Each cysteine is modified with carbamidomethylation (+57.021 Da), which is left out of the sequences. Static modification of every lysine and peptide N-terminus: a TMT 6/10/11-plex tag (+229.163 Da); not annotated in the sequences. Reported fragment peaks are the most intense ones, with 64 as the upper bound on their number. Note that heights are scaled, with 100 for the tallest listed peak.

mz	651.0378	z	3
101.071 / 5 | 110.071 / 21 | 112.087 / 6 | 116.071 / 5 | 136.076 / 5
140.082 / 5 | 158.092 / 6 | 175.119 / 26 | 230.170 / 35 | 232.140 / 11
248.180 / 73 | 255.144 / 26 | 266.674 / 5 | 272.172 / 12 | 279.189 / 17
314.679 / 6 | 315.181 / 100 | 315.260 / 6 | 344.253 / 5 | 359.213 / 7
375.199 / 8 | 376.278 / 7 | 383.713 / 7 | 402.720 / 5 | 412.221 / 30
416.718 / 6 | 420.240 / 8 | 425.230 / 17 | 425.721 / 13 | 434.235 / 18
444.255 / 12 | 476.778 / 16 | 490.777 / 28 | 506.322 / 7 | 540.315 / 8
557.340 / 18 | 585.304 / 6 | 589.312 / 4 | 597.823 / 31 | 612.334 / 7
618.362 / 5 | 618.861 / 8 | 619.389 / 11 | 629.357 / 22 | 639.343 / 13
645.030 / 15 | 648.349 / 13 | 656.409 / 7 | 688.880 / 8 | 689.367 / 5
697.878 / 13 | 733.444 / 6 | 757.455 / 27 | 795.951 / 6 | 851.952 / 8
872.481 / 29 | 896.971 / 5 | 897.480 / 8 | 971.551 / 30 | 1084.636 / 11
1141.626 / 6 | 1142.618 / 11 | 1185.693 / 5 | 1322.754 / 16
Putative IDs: {"RQDHTIVDTVLTAPR": "99%"}
Modified residues: only the fixed ones | Chemical formula: C81[13C]4H144N25[15N]O26 | Theoretical neutral mass: 1950.0850 Da | Precursor error: +3.4 ppm | Intensity explained: 68% | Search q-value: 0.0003 | Taxon: Gallus gallus | Neutral mass: 1950.092 Da | Order not fixed by the main ion series: R1-D3, T12-A13
Peak annotations:
101.071 / 5 <immonium Q> | 110.071 / 21 <immonium H> | 112.087 / 6 <immonium R-NH3> | 116.071 / 5 <unassigned> | 136.076 / 5 <unassigned>
140.082 / 5 <unassigned> | 158.092 / 6 <y1-NH3> | 175.119 / 26 <y1> | 230.170 / 35 <whole tag> | 232.140 / 11 <unassigned>
248.180 / 73 <unassigned> | 255.144 / 26 <y2-NH3> | 266.674 / 5 <unassigned> | 272.172 / 12 <y2> | 279.189 / 17 <unassigned>
314.679 / 6 <unassigned> | 315.181 / 100 <b3++> | 315.260 / 6 <unassigned> | 344.253 / 5 <unassigned> | 359.213 / 7 <unassigned>
375.199 / 8 <b4-NH3++> | 376.278 / 7 <unassigned> | 383.713 / 7 <b4++> | 402.720 / 5 <unassigned> | 412.221 / 30 <unassigned>
416.718 / 6 <unassigned> | 420.240 / 8 <unassigned> | 425.230 / 17 <b5-H2O++> | 425.721 / 13 <b5-NH3++> | 434.235 / 18 <b5++>
444.255 / 12 <y4> | 476.778 / 16 <unassigned> | 490.777 / 28 <b6++> | 506.322 / 7 <unassigned> | 540.315 / 8 <b7++>
557.340 / 18 <y5> | 585.304 / 6 <unassigned> | 589.312 / 4 <b8-NH3++> | 597.823 / 31 <b8++> | 612.334 / 7 <b3-NH3>
618.362 / 5 <unassigned> | 618.861 / 8 <unassigned> | 619.389 / 11 <unassigned> | 629.357 / 22 <b3> | 639.343 / 13 <b9-H2O++>
645.030 / 15 <prec-H2O+++> | 648.349 / 13 <b9++> | 656.409 / 7 <y6> | 688.880 / 8 <b10-H2O++> | 689.367 / 5 <b10-NH3++>
697.878 / 13 <b10++> | 733.444 / 6 <unassigned> | 757.455 / 27 <y7> | 795.951 / 6 <b12-H2O++> | 851.952 / 8 <unassigned>
872.481 / 29 <y8> | 896.971 / 5 <unassigned> | 897.480 / 8 <unassigned> | 971.551 / 30 <y9> | 1084.636 / 11 <y10>
1141.626 / 6 <unassigned> | 1142.618 / 11 <unassigned> | 1185.693 / 5 <y11> | 1322.754 / 16 <y12>

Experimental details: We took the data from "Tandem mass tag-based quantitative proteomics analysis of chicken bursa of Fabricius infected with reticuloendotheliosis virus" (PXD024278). The specimen is from Gallus gallus. The sample: strain: specific-pathogen-free chicken; material: bursa of Fabricius; fraction: 5. Protease: trypsin. Tandem mass spectra were obtained on Q Exactive Plus by means of HCD fragmentation.